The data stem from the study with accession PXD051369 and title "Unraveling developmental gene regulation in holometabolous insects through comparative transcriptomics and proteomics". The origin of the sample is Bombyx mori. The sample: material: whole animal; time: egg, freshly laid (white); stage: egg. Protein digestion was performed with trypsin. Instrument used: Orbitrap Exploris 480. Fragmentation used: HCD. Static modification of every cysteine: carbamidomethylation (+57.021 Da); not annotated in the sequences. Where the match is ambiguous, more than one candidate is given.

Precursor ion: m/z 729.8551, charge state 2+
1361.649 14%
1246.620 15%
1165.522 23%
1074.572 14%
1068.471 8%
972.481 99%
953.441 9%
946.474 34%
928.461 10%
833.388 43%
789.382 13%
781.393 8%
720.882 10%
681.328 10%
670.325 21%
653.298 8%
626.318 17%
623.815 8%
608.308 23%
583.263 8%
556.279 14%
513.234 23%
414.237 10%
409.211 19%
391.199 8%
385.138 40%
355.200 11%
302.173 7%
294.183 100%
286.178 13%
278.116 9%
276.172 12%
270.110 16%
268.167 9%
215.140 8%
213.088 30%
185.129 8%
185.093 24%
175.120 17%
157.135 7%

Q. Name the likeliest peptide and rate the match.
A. PDGDKLYNFDFK [99%]

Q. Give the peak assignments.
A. y2+ (294.183) | y3+ (409.211) | y4+ (556.279) | y5+ (670.325) | y6+ (833.388) | y7+ (946.474) | y8+ (1074.572) | y10+ (1246.620) | y10++ (623.815) | y11+ (1361.649) | y11++ (681.328) | b2+ (213.088) | b3+ (270.110) | b4+ (385.138) | b5+ (513.234) | b6+ (626.318) | b7+ (789.382) | b10+ (1165.522) | b10++ (583.263) | y2-H2O+ (276.172) | y3-H2O+ (391.199) | y5-NH3+ (653.298) | y7-H2O+ (928.461) | b6-H2O+ (608.308) | a2+ (185.093) | internal YN (278.116) | internal GDKL (414.237)

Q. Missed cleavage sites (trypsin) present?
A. Missed cleavages: 1; C-terminal to K5.

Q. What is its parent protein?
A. Apolipophorins (A0A8R2AHC4), residues 1629 to 1640 (other genes whose proteins hold it: 2).

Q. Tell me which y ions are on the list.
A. y2, y3, y4, y5, y6, y7, y8, y10 and y11.

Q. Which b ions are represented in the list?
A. b2, b3, b4, b5, b6, b7 and b10.